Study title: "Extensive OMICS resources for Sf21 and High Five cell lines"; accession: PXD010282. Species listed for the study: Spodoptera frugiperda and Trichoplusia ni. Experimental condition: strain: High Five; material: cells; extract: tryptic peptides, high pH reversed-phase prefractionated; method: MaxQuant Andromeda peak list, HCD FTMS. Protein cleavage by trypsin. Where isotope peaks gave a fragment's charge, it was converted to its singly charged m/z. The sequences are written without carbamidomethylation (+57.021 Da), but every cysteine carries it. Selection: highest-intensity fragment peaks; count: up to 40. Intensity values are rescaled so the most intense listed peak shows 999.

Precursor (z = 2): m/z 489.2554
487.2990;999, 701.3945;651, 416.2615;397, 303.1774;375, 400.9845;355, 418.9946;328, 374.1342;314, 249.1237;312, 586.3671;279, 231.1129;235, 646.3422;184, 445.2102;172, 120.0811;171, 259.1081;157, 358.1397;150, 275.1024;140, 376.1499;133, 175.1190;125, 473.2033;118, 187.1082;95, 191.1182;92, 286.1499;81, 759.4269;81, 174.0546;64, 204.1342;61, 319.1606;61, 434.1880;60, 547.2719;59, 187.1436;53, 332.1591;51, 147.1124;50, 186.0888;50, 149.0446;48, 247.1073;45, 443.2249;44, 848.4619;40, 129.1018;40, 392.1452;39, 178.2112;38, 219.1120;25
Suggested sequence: EFDVAIGAR (0.99)
Modified residues: none | Theoretical neutral mass: 976.4978 Da | Explained intensity: 60% | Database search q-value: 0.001 | Precursor neutral mass: 976.496 Da
Interpreted peaks:
487.2990;999 <y5>, 701.3945;651 <y7>, 416.2615;397 <y4>, 303.1774;375 <y3>, 400.9845;355 <?>, 418.9946;328 <?>, 374.1342;314 <b3-H2O>, 249.1237;312 <a2>, 586.3671;279 <y6>, 231.1129;235 <?>, 646.3422;184 <?>, 445.2102;172 <?>, 120.0811;171 <imm(F)>, 259.1081;157 <b2-H2O>, 358.1397;150 <?>, 275.1024;140 <?>, 376.1499;133 <?>, 175.1190;125 <y1>, 473.2033;118 <b4-H2O>, 187.1082;95 <?>, 191.1182;92 <?>, 286.1499;81 <y3-NH3>, 759.4269;81 <?>, 174.0546;64 <?>, 204.1342;61 <?>, 319.1606;61 <?>, 434.1880;60 <?>, 547.2719;59 <?>, 187.1436;53 <?>, 332.1591;51 <?>, 147.1124;50 <?>, 186.0888;50 <?>, 149.0446;48 <?>, 247.1073;45 <?>, 443.2249;44 <?>, 848.4619;40 <y8>, 129.1018;40 <?>, 392.1452;39 <b3>, 178.2112;38 <?>, 219.1120;25 <?>